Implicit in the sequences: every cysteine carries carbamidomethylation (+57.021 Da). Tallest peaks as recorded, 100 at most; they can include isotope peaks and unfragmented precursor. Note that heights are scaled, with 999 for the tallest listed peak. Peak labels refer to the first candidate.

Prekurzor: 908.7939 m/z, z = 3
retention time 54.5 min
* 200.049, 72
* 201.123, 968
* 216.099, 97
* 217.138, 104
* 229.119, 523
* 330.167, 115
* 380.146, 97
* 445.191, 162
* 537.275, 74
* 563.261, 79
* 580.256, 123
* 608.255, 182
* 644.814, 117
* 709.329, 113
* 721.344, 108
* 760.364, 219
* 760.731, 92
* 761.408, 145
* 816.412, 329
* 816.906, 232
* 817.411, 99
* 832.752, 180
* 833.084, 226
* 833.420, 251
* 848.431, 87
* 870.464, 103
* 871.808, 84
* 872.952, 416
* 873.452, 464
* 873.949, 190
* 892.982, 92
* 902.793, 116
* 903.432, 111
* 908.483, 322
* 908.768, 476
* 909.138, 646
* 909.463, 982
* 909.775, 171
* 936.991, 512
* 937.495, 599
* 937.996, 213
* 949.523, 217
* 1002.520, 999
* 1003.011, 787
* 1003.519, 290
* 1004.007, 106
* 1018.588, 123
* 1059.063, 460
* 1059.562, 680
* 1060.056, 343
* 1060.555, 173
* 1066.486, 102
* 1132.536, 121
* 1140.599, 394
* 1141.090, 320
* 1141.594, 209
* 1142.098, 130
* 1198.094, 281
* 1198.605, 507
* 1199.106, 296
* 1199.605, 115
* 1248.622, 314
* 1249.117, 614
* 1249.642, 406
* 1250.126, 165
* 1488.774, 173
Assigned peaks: 1132.536 y10, 644.814 y11++, 709.329 y12++, 816.412 y14++, 872.952 y15++, 936.991 y16++, 1002.520 y17++, 1059.063 y18++, 1140.599 y19++, 1198.094 y20++, 1248.622 y21++, 832.752 y21+++, 229.119 b2, 330.167 b3, 445.191 b4, 608.255 b5, 721.344 b6, 201.123 a2, 902.793 prec-H2O+++, 380.146 internal TDY, 833.084 y21+++ isotope, 833.420 y21+++ 2nd isotope, 873.452 y15++ isotope, 873.949 y15++ 2nd isotope, 937.495 y16++ isotope, 937.996 y16++ 2nd isotope, 1059.562 y18++ isotope, 1060.056 y18++ 2nd isotope, 1060.555 y18++ 3rd isotope, 1198.605 y20++ isotope, 1199.106 y20++ 2nd isotope, 1199.605 y20++ 3rd isotope, 1249.117 y21++ isotope
Interpretation: DLTDYLMKILTERGYSFTTTAER - 99%
Calculated mass: 2723.3476 Da
Precursor mass error: +4.5 ppm
Intensity explained: 60%
Bonds covered: 11 of 22
Precursor neutral mass: 2723.360 Da

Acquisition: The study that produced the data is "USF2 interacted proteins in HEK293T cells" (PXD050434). The sample is from Homo sapiens. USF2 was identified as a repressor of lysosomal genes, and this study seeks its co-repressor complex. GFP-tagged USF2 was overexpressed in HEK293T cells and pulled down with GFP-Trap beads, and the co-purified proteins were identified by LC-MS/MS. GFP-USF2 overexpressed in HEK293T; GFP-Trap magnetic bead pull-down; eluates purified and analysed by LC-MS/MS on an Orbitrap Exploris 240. The sample: strain: HEK293T; material: cells; genotype: overexpression of GFP-USF2; treatment: GFP-Trap pull-down (bait GFP-USF2); extract: GFP-Trap eluate. Digested with trypsin. Fragment spectra were generated by HCD and measured on Orbitrap Exploris 240.